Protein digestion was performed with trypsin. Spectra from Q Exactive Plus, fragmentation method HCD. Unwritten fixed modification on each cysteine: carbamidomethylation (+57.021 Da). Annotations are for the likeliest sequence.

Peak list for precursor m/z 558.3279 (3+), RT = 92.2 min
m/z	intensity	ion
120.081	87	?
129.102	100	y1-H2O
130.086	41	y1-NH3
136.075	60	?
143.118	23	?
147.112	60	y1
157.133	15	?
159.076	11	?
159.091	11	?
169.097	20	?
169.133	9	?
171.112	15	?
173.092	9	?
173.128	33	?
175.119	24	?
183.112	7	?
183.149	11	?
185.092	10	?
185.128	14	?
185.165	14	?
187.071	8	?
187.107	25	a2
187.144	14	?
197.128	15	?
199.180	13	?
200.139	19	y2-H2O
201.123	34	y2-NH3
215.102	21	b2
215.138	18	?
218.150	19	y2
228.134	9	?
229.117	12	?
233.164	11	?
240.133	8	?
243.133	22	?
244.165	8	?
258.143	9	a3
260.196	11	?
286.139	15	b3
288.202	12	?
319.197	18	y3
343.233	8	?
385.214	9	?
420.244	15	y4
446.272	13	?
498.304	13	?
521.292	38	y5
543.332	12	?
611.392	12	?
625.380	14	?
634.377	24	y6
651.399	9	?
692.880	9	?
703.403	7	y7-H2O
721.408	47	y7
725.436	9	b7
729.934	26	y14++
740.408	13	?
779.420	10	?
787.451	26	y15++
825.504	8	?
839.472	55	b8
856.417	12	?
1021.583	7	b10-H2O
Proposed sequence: VDALRGLNISITTTAK [90%]
Molecular formula: C72H129N21O24 | Calculated mass: 1671.9519 Da | Precursor mass error: +5.9 ppm | Cleavages seen: 12 of 15 | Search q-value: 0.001 | Measured neutral mass: 1671.962 Da | Order not fixed by the main ion series: L4-L7